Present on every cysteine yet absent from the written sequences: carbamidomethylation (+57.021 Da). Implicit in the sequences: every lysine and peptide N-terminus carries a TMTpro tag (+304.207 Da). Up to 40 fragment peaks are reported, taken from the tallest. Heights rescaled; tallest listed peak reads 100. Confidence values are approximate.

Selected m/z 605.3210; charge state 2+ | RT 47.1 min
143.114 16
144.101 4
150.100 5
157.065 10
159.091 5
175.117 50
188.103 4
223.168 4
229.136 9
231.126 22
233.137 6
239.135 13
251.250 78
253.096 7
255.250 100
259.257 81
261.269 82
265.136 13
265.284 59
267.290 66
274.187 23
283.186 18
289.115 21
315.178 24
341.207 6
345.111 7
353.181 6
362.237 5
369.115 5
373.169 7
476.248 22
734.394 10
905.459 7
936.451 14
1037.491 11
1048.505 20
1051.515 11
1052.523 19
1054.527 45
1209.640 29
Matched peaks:
  175.117 y_1
  274.187 y_2
  476.248 y_4
  362.237 b_1
  734.394 b_5
  936.451 b_7
  1209.640 prec
Best hit: GISGDSDVR, probability 0.90
Modifications: only the fixed ones
Molecular formula: C43[13C]7H85N13[15N]2O19
Monoisotopic mass: 1208.6322 Da
Share of listed intensity explained: 16%
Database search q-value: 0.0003
Precursor neutral mass: 1208.627 Da
Order not shown by the fragments: I2-D5, S6-D7

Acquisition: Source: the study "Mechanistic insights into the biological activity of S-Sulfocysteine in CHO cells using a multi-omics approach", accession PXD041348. Taxonomy: Cricetulus griseus. The protein sample was treated with trypsin for digestion. The measurements were made on timsTOF Pro.